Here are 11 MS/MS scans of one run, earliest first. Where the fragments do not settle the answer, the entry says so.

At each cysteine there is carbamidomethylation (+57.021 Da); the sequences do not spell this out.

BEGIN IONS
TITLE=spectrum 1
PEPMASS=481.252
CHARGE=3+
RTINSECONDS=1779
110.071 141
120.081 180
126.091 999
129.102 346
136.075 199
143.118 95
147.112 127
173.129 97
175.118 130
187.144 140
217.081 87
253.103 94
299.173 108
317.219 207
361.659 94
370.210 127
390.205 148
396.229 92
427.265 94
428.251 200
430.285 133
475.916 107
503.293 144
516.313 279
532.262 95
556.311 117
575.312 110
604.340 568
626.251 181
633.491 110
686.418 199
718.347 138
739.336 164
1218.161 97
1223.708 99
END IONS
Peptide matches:
* TDHGSQLVTITNR - near certain, 99%
Identified fragments: [(604.340, "y5+"), (428.251, "internal SQLV"), (626.251, "b6+"), (739.336, "b7+"), (390.205, "y3+"), (503.293, "y4+"), (110.071, "immonium H"), (175.118, "y1+"), (361.659, "b7-NH3++"), (217.081, "b2+")]

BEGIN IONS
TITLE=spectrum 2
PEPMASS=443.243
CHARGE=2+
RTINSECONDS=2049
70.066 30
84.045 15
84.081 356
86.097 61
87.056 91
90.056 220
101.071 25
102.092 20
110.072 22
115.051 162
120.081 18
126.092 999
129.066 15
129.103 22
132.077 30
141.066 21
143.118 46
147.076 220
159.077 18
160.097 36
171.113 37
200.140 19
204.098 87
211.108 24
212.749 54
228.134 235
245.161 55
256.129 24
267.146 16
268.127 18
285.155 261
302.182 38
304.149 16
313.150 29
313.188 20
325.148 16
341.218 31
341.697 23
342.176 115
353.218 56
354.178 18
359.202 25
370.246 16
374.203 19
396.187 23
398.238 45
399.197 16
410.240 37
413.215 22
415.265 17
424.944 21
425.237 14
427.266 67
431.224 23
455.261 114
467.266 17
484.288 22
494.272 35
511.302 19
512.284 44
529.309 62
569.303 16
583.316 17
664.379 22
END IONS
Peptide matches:
* NGQVIGIGAG - likely, 80%
Identified fragments: [(147.076, "y2+"), (87.056, "a1+"), (204.098, "y3+"), (86.097, "immonium L/I"), (512.284, "b5+"), (494.272, "b5-H2O+"), (101.071, "immonium Q"), (484.288, "a5+"), (664.379, "b7-H2O+"), (374.203, "y5+"), (399.197, "b4+"), (569.303, "b6+"), (129.066, "y2-H2O+"), (84.045, "immonium Q-NH3")]

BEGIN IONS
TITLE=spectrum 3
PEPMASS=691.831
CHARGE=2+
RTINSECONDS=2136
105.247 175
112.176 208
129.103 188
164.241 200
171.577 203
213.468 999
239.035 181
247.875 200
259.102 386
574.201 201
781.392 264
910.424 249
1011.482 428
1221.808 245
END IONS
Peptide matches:
* SGNLTETYVQDR - very likely, 90%
Identified fragments: [(1011.482, "y8+"), (259.102, "b3+"), (781.392, "y6+"), (910.424, "y7+")]

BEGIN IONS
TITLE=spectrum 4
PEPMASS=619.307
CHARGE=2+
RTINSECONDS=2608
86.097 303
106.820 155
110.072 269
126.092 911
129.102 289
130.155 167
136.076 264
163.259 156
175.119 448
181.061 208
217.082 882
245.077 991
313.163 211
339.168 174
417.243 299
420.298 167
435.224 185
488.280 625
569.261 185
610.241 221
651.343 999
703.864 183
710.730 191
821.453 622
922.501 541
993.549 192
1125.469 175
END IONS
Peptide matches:
* DEATK(+42.01)YALER - near certain, 99%
Identified fragments: [(651.343, "y5+"), (245.077, "b2+"), (126.092, "immonium K(ac)-NH3"), (217.082, "a2+"), (488.280, "y4+"), (821.453, "y6+"), (922.501, "y7+"), (175.119, "y1+"), (86.097, "immonium L/I"), (417.243, "y3+"), (136.076, "immonium Y"), (993.549, "y8+"), (435.224, "internal TK(+42.01)Y"), (569.261, "b5-H2O+")]

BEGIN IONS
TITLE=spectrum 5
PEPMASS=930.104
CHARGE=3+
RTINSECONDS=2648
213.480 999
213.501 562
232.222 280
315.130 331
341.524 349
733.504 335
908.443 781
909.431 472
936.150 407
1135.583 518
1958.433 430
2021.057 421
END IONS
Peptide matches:
* VNEAAPEK(+42.01)PQDDSGTAGGISSTSASVNR with an M+1 precursor - long shot, 35%
* VN(+0.98)EAAPEK(+42.01)PQDDSGTAGGISSTSASVNR - long shot, 20%
Identified fragments, assuming the first: [(908.443, "y9+"), (1135.583, "y12+"), (315.130, "internal NEA")]

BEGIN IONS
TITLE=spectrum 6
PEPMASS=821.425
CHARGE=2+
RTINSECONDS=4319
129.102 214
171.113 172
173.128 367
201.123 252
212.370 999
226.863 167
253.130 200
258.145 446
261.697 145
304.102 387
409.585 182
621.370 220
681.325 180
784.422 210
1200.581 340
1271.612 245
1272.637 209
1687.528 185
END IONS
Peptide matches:
* TVGLACQQYSLVFR - very likely, 90%
Identified fragments: [(258.145, "b3+"), (173.128, "a2+"), (1200.581, "y9+"), (201.123, "b2+"), (1271.612, "y10+"), (621.370, "y5+"), (784.422, "y6+"), (171.113, "internal GL")]

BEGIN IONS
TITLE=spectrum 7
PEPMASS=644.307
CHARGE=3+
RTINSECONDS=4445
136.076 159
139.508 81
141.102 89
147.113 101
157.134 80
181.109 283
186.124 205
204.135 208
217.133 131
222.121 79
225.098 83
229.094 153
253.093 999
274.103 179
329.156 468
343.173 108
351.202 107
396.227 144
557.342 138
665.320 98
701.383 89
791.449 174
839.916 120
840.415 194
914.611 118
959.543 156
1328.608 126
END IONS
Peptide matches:
* HDPFAMRPFFGYNFGK - very likely, 90%
Identified fragments: [(253.093, "b2+"), (204.135, "y2+"), (186.124, "y2-H2O+"), (840.415, "y14++ M+1"), (136.076, "immonium Y"), (839.916, "y14++"), (343.173, "y6++"), (351.202, "y3+"), (147.113, "y1+"), (225.098, "a2+")]

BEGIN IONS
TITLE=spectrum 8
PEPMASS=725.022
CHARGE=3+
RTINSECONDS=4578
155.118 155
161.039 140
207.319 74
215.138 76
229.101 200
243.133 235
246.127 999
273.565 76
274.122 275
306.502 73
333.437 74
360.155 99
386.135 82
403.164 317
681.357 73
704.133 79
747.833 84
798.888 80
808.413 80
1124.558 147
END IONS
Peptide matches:
* CLELFTELAEDK(+42.01)ENYKK with an M+1 precursor - toss-up, 50%
* CLELFTELAEDKENYK(+42.01)K with an M+1 precursor - long shot, 10%
Identified fragments, assuming the first: [(246.127, "a2+"), (403.164, "b3+"), (274.122, "b2+"), (243.133, "internal LE"), (215.138, "internal LE-CO"), (681.357, "y5+")]

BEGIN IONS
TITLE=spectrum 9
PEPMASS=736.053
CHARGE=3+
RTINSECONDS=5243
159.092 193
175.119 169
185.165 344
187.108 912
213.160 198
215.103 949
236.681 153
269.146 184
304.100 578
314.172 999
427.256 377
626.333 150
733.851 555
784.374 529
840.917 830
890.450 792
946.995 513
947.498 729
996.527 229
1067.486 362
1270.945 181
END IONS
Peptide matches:
* DVVIVLTGWRPGSGFTNTMR - very likely, 90%
Identified fragments: [(314.172, "b3+"), (215.103, "b2+"), (187.108, "a2+"), (840.917, "y15++"), (890.450, "y16++"), (947.498, "y17++ M+1"), (733.851, "y13++"), (784.374, "y14++"), (946.995, "y17++"), (427.256, "b4+"), (1067.486, "y10+"), (185.165, "internal VI-CO"), (996.527, "y18++"), (213.160, "internal VI"), (159.092, "immonium W"), (175.119, "y1+")]

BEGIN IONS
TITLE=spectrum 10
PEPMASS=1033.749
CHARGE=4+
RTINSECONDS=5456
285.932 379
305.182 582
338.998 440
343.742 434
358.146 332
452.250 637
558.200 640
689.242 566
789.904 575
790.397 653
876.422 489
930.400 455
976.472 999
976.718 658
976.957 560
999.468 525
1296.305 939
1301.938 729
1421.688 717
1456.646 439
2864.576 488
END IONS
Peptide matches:
* TK(+42.01)PSDEEMLFIYGHYKQATVGDIN(+0.98)TERPGMLDFTGK - toss-up, 60%
Identified fragments: [(976.472, "y18++"), (790.397, "y14++"), (558.200, "internal PSDEE"), (452.250, "y4+"), (305.182, "y3+"), (689.242, "internal PSDEEM"), (876.422, "y16++")]

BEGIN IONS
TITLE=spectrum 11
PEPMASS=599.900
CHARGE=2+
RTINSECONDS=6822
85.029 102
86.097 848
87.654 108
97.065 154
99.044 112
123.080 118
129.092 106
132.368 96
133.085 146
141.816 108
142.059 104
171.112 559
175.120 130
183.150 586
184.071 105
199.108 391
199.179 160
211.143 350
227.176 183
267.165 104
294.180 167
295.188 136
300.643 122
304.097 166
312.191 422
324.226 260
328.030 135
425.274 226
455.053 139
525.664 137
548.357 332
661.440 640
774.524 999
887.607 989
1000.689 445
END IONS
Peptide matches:
* TPILLLFLLR - near certain, 99%
Identified fragments: [(774.524, "y6+"), (887.607, "y7+"), (86.097, "immonium L/I"), (661.440, "y5+"), (183.150, "internal PI-CO"), (171.112, "a2+"), (1000.689, "y8+"), (312.191, "b3+"), (199.108, "b2+"), (211.143, "internal PI"), (548.357, "y4+"), (324.226, "internal PIL"), (425.274, "b4+"), (227.176, "internal IL"), (294.180, "b3-H2O+"), (199.179, "internal IL-CO"), (175.120, "y1+")]

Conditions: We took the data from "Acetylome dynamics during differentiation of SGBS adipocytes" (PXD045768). organism=Homo sapiens. Digestion was done with trypsin. Which instrument? Q Exactive HF.